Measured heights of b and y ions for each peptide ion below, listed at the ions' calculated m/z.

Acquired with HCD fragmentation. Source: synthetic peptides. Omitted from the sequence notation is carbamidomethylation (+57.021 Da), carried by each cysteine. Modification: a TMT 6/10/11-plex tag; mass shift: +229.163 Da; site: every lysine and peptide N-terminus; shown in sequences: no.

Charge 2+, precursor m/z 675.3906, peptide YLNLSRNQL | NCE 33
(132.102,0.02) <y1>
(260.160,0.09) <y2>
(374.203,0.11) <y3>
(393.234,1.00) <b1>
(488.793,0.73) <b6++>
(506.318,0.45) <b2>
(530.305,0.08) <y4>
(545.814,0.45) <b7++>
(609.843,0.71) <b8++>
(617.337,0.23) <y5>
(620.361,0.54) <b3>
(730.421,0.14) <y6>
(733.445,0.43) <b4>
(820.477,0.24) <b5>
(844.464,0.34) <y7>
(957.548,0.42) <y8>
(976.578,0.03) <b6>
(1090.621,0.02) <b7>

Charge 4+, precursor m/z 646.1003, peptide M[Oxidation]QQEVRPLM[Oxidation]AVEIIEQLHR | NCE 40
(156.593,0.03) <y2++>
(175.119,0.57) <y1>
(213.135,0.02) <y3++>
(312.178,0.25) <y2>
(341.685,0.03) <y5++>
(377.206,0.06) <b1>
(398.227,0.05) <y6++>
(425.262,0.23) <y3>
(505.264,0.06) <b2>
(509.271,0.12) <b6++>
(519.291,0.05) <y8++>
(522.289,0.01) <y13+++>
(553.320,0.52) <y4>
(557.797,0.02) <b7++>
(614.339,0.58) <b8++>
(633.323,0.04) <b3>
(682.363,1.00) <y5>
(687.857,0.48) <b9++>
(723.376,0.51) <b10++>
(734.403,0.02) <y12++>
(762.365,0.09) <b4>
(772.910,0.18) <b11++>
(795.447,0.82) <y6>
(837.431,0.44) <b12++>
(861.434,0.04) <b5>
(893.973,0.07) <b13++>
(908.531,0.31) <y7>
(950.515,0.01) <b14++>
(1015.037,0.02) <b15++>
(1037.574,0.40) <y8>
(1136.642,0.04) <y9>
(1207.679,0.02) <y10>

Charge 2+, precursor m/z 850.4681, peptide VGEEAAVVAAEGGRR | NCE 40
(175.119,1.00) <y1>
(329.239,0.26) <b1>
(331.220,0.05) <y2>
(386.260,0.11) <b2>
(445.263,0.10) <y4>
(515.303,0.21) <b3>
(528.799,0.02) <y11++>
(593.320,0.03) <y12++>
(644.345,0.24) <b4>
(645.343,0.07) <y6>
(715.382,0.31) <b5>
(716.380,0.09) <y7>
(763.412,0.09) <b14++>
(786.419,0.47) <b6>
(815.448,0.05) <y8>
(885.488,0.38) <b7>
(984.556,0.21) <b8>
(985.554,0.07) <y10>
(1055.593,0.15) <b9>
(1056.591,0.11) <y11>
(1126.631,0.08) <b10>
(1255.673,0.08) <b11>
(1314.676,0.04) <y13>
(1369.716,0.08) <b13>
(1371.698,0.08) <y14>
(1525.817,0.13) <b14>

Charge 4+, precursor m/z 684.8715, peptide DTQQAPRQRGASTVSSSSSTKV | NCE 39
(345.197,0.07) <b1>
(437.576,0.01) <b9+++>
(446.245,0.02) <b2>
(475.344,0.11) <y2>
(513.780,0.01) <b7++>
(542.955,0.04) <b13+++>
(574.303,0.05) <b3>
(575.978,0.02) <b14+++>
(576.392,0.09) <y3>
(604.989,0.03) <b15+++>
(633.999,0.03) <b16+++>
(655.362,0.01) <y17+++>
(655.860,0.07) <b9++>
(663.010,0.03) <b17+++>
(663.424,0.11) <y4>
(684.371,0.01) <b10++>
(685.372,1.00) <y12++>
(692.021,0.03) <b18+++>
(702.362,0.04) <b4>
(721.031,0.02) <b19+++>
(750.456,0.09) <y5>
(754.714,0.02) <b20+++>
(773.399,0.03) <b5>
(791.934,0.04) <y14++>
(798.096,0.05) <y21+++>
(837.488,0.06) <y6>
(855.963,0.01) <y15++>
(924.520,0.04) <y7>
(1011.552,0.05) <y8>

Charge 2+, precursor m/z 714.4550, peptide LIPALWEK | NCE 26
(343.254,0.25) <b1>
(376.276,0.15) <y1>
(456.338,0.93) <b2>
(486.789,0.03) <y6++>
(505.318,0.04) <y2>
(543.331,0.04) <y7++>
(553.391,0.02) <b3>
(624.428,0.04) <b4>
(691.398,0.09) <y3>
(737.512,0.06) <b5>
(804.482,0.04) <y4>
(875.519,0.03) <y5>
(923.592,0.04) <b6>
(972.572,1.00) <y6>
(1052.634,0.08) <b7>
(1085.656,0.15) <y7>

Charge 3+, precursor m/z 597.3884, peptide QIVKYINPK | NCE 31
(237.168,0.02) <y2++>
(294.189,0.01) <y3++>
(358.229,0.34) <b1>
(376.276,0.18) <y1>
(464.323,0.35) <b4++>
(471.313,0.20) <b2>
(473.328,0.86) <y2>
(545.855,0.64) <b5++>
(570.381,0.17) <b3>
(587.371,0.58) <y3>
(602.397,0.94) <b6++>
(610.892,0.27) <y6++>
(659.418,1.00) <b7++>
(660.426,0.48) <y7++>
(700.456,0.20) <y4>
(707.945,0.03) <b8++>
(716.968,0.56) <y8++>
(863.519,0.19) <y5>
(927.639,0.02) <b4>
(1090.703,0.04) <b5>
(1203.786,0.05) <b6>
(1220.777,0.02) <y6>
(1317.829,0.10) <b7>

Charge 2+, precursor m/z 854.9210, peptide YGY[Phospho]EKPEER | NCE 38
(175.119,0.77) <y1>
(304.162,1.00) <y2>
(393.234,0.49) <b1>
(433.204,0.03) <y3>
(444.261,0.08) <y5++>
(450.255,0.18) <b2>
(530.257,0.59) <y4>
(590.296,0.12) <b5++>
(658.808,0.14) <y8++>
(693.285,0.10) <b3>
(703.344,0.13) <b7++>
(767.865,0.26) <b8++>
(822.327,0.26) <b4>
(887.515,0.36) <y5>
(1016.557,0.09) <y6>
(1179.585,0.15) <b5>
(1259.587,0.03) <y7>
(1316.609,0.18) <y8>
(1405.681,0.16) <b7>
(1534.723,0.22) <b8>